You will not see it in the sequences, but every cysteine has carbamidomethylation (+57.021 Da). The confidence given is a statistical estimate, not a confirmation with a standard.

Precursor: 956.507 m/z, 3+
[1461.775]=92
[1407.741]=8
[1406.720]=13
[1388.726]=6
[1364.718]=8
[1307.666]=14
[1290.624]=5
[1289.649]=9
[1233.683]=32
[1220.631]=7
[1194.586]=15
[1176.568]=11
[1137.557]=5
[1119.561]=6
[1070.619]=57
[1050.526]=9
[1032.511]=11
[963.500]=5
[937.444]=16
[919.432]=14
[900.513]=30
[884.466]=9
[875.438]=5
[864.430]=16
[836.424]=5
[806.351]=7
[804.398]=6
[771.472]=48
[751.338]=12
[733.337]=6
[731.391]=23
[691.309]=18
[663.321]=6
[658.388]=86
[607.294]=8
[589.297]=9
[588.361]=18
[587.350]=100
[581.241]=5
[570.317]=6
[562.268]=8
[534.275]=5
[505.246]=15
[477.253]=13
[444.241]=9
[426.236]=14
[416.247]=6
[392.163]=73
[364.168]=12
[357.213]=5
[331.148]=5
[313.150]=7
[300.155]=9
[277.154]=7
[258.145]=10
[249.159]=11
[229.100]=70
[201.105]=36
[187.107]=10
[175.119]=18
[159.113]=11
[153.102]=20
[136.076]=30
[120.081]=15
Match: SVSGLYCGLISGLVPMYIGEIAPTTLR (confident, 99%)
PTMs: only the fixed ones | Theoretical neutral mass: 2866.4973 Da | Precursor neutral mass: 2866.499 Da | Order taken from the database: S1-V2, S3-L5, Y6-L9, I18-G19, P23-L26
Ions assigned: y5 = 587.35 | y13 = 1461.78 | y6 = 658.39 | PMY internal = 392.16 | PM internal = 229.10 | y10 = 1070.62 | y7 = 771.47 | PM-CO internal = 201.11 | y11 = 1233.68 | immonium Y = 136.08 | y8 = 900.51 | y13++ = 731.39 | y1 = 175.12 | PMYIGE internal = 691.31 | b9 = 937.44 | b12 = 1194.59 | PMYI internal = 505.25 | b9-H2O = 919.43 | b13 = 1307.67 | b5-H2O = 426.24 | b14 = 1406.72 | LY-CO internal = 249.16 | b10-H2O = 1032.51 | b12-H2O = 1176.57 | a2 = 159.11 | SGL internal = 258.15 | b2 = 187.11 | b10 = 1050.53 | IGE internal = 300.16 | b5 = 444.24 | b13-H2O = 1289.65 | b6-H2O = 589.30 | PMYIG internal = 562.27 | y12 = 1364.72 | LY internal = 277.15 | b4-H2O = 313.15 | b8-H2O = 806.35 | a5 = 416.25 | b14-H2O = 1388.73 | VSGL internal = 357.21 | b11 = 1137.56

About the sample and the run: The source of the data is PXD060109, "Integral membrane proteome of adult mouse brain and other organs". Taxon: Mus musculus. Sample conditions: genotype: wild type; material: intestine; extract: integral membrane fraction (carbonate-extracted); time: adult. Digested with trypsin.